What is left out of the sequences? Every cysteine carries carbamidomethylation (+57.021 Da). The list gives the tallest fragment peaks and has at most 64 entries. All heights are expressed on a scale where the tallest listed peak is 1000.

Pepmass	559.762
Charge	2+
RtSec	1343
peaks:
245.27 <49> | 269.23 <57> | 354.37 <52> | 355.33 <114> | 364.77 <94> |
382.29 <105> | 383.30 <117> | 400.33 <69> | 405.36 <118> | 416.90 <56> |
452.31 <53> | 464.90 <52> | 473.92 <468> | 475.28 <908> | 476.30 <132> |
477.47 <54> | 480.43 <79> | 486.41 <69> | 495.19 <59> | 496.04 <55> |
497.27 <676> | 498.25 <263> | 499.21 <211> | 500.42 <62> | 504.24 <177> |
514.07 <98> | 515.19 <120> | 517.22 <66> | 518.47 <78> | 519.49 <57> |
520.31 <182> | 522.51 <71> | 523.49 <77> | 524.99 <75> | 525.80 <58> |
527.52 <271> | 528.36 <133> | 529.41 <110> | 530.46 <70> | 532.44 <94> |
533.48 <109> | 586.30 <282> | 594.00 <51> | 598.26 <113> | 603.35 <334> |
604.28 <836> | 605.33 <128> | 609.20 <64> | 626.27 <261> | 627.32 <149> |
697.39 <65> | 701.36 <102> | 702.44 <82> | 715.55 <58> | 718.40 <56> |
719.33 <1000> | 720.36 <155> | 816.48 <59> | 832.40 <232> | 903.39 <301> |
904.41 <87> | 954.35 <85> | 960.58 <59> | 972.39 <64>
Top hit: QSALDEPCAK
Match confidence: 99%
PTMs: only the fixed ones
Calculated mass: 1117.5074 Da
Source protein: Golgi complex-localized glycoprotein 1, isoform B (Glg1, M9PIG4)
Protein positions: 903-912
Stretches of unproven order: Q1-S2, P7-A9
Fragment matches: [(719.33, "y(6)"), (475.28, "y(4)"), (604.28, "y(5)"), (497.27, "b(5)-H2O"), (903.39, "y(8)"), (586.30, "y(5)-H2O"), (626.27, "b(6)-H2O"), (832.40, "y(7)"), (720.36, "y(6) 13C"), (476.30, "y(4) 13C"), (605.33, "y(5) 13C"), (515.19, "b(5)"), (383.30, "b(4)-NH3"), (382.29, "b(4)-H2O"), (904.41, "y(8) 13C"), (954.35, "b(9)-H2O"), (400.33, "b(4)"), (972.39, "b(9)"), (269.23, "b(3)-H2O"), (416.90, "y(7)²⁺"), (452.31, "y(8)²⁺")]

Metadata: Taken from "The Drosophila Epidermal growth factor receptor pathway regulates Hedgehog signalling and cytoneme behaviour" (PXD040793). The sample under study is from Drosophila melanogaster. Recorded for this sample: material: whole larvae; genotype: act-Gal4, Gal80ts > UAS-Ihog-RFP; treatment: RFP-Trap pull-down of Ihog-RFP; time: 18 h transgene expression; extract: RFP-Trap immunoprecipitate. The sample was digested using trypsin. Measured on LTQ Orbitrap Velos (CID). Fragment m/z values are accurate only to about 0.5.